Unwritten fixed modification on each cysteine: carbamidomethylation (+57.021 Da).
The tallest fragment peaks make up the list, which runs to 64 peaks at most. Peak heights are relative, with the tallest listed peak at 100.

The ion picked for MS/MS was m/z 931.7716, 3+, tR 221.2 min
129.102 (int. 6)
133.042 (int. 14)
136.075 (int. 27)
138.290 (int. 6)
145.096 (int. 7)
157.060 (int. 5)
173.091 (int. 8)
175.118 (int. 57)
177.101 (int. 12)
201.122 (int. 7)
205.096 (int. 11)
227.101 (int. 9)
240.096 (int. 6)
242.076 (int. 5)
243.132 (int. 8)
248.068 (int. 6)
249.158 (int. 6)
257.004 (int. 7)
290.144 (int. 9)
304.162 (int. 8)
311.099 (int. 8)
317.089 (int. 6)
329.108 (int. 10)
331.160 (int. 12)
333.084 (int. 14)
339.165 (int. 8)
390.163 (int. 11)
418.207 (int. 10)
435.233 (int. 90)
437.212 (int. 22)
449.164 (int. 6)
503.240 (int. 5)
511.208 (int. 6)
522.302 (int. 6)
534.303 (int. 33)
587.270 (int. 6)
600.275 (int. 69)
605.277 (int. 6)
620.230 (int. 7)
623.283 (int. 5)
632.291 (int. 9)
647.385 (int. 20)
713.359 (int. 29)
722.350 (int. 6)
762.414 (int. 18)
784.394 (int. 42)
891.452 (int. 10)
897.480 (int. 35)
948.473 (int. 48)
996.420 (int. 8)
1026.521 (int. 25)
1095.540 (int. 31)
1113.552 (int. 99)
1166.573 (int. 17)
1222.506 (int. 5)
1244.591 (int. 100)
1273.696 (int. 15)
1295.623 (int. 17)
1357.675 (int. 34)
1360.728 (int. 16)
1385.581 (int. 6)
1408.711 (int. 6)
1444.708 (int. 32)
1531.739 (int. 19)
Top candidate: GFVSTMVNCPEYIEAFGEDIVPYR [0.99]
Modified residues: only the fixed ones
Chemical formula: C126H185N29O39S2
Mass error: +3.7 ppm
Share of listed intensity explained: 41%
Backbone bonds with an ion: 17 of 23
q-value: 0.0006
Order not shown by the fragments: G1-F2, S4-M6, N8-C9, P10-E11, P22-Y23
What each peak is:
133.042 C(cam) immonium
136.075 Y immonium
175.118 y1
177.101 a2
205.096 b2
304.162 b3
390.163 internal PEY
418.207 y3-NH3
435.233 y3
449.164 internal FGED
534.303 y4
605.277 b6-H2O
623.283 b6
632.291 internal PEYIE
647.385 y5
722.350 b7
762.414 y6
891.452 y7
948.473 y8
996.420 b9
1095.540 y9
1166.573 y10
1222.506 b11
1295.623 y11
1385.581 b12
1408.711 y12

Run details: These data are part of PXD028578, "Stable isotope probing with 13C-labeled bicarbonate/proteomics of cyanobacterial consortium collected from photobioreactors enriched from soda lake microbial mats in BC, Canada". Sampled organism(s): Phormidium sp. OSCR. The sample: material: cell pellet; treatment: 13C-bicarbonate (2% 13C); setting: stirred photobioreactor, 16:8 h light:dark. Proteins were cut into peptides with trypsin. Spectra from Q Exactive, fragmentation method HCD.